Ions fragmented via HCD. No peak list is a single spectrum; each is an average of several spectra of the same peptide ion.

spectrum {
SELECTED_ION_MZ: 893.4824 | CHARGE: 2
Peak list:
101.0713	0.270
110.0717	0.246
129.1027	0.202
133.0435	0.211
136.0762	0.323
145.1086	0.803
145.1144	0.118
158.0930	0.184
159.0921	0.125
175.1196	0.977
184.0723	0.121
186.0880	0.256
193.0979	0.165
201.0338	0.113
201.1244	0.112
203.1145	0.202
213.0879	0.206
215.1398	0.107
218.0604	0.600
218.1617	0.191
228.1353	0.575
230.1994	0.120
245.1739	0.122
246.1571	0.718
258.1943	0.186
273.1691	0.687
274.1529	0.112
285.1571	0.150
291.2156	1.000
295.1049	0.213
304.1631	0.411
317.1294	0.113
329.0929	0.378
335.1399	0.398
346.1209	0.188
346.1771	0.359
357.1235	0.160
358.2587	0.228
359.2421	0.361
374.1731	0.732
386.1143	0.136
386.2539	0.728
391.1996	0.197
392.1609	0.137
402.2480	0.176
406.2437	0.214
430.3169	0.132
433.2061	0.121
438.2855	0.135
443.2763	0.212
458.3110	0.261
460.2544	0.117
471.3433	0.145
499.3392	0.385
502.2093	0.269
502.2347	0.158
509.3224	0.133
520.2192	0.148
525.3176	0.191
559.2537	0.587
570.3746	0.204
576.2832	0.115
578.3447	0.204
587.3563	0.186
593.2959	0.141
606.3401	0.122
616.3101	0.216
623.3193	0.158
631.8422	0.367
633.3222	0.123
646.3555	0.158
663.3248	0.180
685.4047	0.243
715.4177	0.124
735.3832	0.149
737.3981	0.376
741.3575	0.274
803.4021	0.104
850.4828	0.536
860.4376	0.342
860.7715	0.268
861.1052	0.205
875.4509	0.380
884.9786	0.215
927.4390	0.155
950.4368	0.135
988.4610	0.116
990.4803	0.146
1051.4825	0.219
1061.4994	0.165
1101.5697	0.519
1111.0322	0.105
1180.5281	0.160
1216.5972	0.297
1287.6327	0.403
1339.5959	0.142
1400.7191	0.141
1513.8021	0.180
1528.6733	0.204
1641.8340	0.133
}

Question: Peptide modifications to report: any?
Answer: Yes, the peptide is modified: an iTRAQ 4-plex tag on the N-terminus.

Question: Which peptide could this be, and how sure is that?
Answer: {"[+144.1021]-QLLADNNNIASIEAR": "99%"}

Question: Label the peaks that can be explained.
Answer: {"Q immonium": 101.0713, "tag ion": 145.1086, "y(1)-NH3": 158.0930, "y(1)": 175.1196, "a(1)": 245.1739, "y(2)": 246.1571, "b(1)": 273.1691, "a(2)": 358.2587, "b(2)": 386.2539, "a(3)": 471.3433, "b(3)": 499.3392, "b(4)": 570.3746, "y(6)": 646.3555, "b(5)": 685.4047, "p-NH3++": 884.9786, "y(10)": 1101.5697, "y(11)": 1216.5972, "y(12)": 1287.6327, "y(13)": 1400.7191, "y(14)": 1513.8021}

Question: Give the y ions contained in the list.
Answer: y1, y2, y6, y10, y11, y12, y13 and y14.